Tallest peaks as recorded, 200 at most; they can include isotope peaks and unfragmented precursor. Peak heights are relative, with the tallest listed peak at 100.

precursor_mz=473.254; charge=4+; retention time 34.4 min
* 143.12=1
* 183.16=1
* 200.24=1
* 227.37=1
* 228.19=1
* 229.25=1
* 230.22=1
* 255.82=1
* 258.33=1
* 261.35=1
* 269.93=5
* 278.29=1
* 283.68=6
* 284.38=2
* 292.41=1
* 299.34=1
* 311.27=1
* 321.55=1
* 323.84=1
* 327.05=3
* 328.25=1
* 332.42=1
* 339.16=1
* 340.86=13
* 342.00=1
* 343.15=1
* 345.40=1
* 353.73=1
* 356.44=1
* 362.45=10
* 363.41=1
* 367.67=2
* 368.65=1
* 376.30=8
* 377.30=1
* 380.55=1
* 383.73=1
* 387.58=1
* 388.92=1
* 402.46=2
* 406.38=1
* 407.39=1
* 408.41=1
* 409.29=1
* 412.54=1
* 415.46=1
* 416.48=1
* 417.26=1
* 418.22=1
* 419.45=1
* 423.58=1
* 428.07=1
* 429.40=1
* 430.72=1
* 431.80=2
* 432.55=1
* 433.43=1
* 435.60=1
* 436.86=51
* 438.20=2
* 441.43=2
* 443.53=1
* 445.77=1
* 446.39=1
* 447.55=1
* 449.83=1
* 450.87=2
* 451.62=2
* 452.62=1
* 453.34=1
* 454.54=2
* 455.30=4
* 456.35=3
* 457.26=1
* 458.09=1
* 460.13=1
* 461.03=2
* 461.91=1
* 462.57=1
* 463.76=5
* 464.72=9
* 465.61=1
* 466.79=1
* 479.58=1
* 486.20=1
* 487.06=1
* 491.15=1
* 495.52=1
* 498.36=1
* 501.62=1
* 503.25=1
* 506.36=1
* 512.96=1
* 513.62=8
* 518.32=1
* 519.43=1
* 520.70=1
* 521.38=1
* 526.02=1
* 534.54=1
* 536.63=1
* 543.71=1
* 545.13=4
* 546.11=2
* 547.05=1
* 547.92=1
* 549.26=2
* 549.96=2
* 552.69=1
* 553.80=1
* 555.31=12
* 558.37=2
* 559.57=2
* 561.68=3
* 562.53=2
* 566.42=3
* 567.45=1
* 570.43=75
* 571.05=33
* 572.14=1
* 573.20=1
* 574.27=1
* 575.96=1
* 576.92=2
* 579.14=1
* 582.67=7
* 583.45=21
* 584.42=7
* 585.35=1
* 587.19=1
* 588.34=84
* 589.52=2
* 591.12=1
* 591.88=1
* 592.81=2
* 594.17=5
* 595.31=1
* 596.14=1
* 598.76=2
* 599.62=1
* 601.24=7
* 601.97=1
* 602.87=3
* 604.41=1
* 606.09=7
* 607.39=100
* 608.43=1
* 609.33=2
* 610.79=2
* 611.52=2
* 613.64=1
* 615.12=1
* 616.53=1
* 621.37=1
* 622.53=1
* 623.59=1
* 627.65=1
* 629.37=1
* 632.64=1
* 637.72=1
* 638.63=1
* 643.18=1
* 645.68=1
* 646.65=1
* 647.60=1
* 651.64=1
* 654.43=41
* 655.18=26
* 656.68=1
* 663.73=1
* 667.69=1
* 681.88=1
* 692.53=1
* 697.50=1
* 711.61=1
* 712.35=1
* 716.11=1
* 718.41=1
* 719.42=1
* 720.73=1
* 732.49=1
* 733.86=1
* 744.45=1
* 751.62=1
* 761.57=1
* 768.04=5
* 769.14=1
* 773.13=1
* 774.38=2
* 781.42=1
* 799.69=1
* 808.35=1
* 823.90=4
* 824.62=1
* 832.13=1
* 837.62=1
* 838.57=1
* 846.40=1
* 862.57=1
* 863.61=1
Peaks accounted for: b7^2 = 340.86, b8^2 = 376.30, y11^3 = 436.86, a6 or y14^3 = 555.31, b11^2 = 558.37, b6-NH3 = 566.42, b6-NH3 M+1 = 567.45, y9^2 = 570.43, b6 = 583.45, b6 M+1 = 584.42, y15^3 = 588.34, y10^2 = 606.09, y16^3 = 607.39, y11^2 = 654.43, y13^2 = 768.04
Peptide call: AGVKINPANYSEKELEK
Chance of being right: 99%
Molecular formula: C83H136N22O28 | Share of listed intensity explained: 59% | Order not shown by the fragments: V3-K4, I5-N6, N9-S11, E12-K17

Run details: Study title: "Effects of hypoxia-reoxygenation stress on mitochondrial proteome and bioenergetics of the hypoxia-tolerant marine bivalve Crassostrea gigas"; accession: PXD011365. The material is from Magallana gigas. Conditions of this sample: material: gill mitochondria. The enzyme used for digestion was trypsin. For these spectra the fragmentation method was CID. Fragment m/z values are accurate only to about 0.5.